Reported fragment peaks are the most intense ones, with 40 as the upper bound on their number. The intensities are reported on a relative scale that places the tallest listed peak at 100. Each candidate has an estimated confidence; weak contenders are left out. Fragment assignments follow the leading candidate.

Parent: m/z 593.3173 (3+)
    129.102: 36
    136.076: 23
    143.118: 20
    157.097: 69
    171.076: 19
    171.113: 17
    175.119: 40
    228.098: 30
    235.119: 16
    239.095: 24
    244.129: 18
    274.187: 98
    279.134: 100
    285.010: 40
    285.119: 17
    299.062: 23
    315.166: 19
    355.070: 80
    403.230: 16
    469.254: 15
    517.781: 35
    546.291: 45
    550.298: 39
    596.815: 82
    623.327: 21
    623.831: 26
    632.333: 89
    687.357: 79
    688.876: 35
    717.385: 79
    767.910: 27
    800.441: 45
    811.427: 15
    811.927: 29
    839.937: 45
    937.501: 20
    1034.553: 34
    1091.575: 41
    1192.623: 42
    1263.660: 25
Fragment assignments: y(1) 175.119 | y(2) 274.187 | y(3) 403.230 | y(4) 550.298 | y(6) 800.441 | y(7) 937.501 | y(7)(2+) 469.254 | y(8) 1034.553 | y(8)(2+) 517.781 | y(10) 1192.623 | y(10)(2+) 596.815 | y(11) 1263.660 | y(11)(2+) 632.333 | y(12)(2+) 688.876 | y(13)(2+) 717.385 | y(14)(2+) 767.910 | y(15)(2+) 811.427 | y(16)(2+) 839.937 | b(2) 157.097 | b(3) 244.129 | b(12) 1091.575 | b(12)(2+) 546.291 | y(11)-H2O(2+) 623.327 | a(2) 129.102 | int(GL-CO) 143.118 | int(GL) 171.113 | int(PH) 235.119 | y(11)-H2O(2+) iso1 623.831 | y(15)(2+) iso1 811.927
Interpretation: VGSTGLATGPHLHFEVR, near certain
Calculated mass: 1776.9271 Da
Bonds covered: 15 of 16
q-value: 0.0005
Source protein: Peptidase M23 (Cthe_1858, A3DGK0)
Position in protein: 345-361
Precursor neutral mass: 1776.930 Da

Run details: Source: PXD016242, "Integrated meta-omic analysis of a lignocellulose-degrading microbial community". Sample details: organism: SEM1b microbial consortium (Ruminiclostridium thermocellum, Coprothermobacter proteolyticus, Methanothermobacter thermautotrophicus and others); material: cells from culture; medium: spruce cellulose medium; time: 13 h. The protease here was trypsin. Instrument: Q Exactive (fragmentation by HCD).